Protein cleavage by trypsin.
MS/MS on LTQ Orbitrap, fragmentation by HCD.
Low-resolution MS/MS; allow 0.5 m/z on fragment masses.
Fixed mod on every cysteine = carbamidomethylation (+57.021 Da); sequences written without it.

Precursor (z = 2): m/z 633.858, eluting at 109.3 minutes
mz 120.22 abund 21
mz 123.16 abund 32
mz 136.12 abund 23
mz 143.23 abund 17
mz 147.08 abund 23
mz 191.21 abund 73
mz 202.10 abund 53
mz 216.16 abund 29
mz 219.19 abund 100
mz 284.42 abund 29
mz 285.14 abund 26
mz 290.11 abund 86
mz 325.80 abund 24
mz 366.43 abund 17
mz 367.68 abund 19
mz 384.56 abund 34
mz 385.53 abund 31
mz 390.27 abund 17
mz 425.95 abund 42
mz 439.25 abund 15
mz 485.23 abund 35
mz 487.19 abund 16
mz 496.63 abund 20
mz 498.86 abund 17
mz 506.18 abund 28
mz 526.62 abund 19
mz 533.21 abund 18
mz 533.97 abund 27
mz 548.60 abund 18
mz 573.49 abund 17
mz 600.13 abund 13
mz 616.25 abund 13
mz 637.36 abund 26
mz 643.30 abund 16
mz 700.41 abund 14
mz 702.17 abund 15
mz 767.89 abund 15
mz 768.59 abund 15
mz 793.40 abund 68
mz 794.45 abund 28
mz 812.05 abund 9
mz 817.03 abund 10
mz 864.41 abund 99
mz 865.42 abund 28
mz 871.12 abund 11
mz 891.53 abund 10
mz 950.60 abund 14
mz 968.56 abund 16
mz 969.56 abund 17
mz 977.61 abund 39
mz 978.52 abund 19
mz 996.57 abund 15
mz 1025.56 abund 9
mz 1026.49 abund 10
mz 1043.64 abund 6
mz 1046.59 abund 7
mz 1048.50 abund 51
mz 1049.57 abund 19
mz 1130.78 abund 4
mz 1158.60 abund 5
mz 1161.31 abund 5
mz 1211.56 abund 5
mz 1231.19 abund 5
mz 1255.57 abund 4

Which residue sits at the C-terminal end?
K, lysine.

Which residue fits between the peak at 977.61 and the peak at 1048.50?
The interval measures 70.89 and matches alanine (A), residue mass 71.04.

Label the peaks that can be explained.
y1 = 147.08; y5 = 637.36; y7 = 793.40; y8 = 864.41; y9 = 977.61; y10 = 1048.50; b2 = 219.19; b3 = 290.11; a2 = 191.21; y7 isotope = 794.45; y8 isotope = 865.42; y9 isotope = 978.52; y10 isotope = 1049.57

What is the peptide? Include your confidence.
AFALAGVTFEIK
Confidence: near certain, 99%

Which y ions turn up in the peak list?
y1, y5, y7, y8, y9 and y10.

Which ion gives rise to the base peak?
m/z 219.19 = b2; the first 2 residues (AF), charge 1+.

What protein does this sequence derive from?
BOS complex subunit NOMO1 (nomo, X1WEJ6), residues 858 to 869.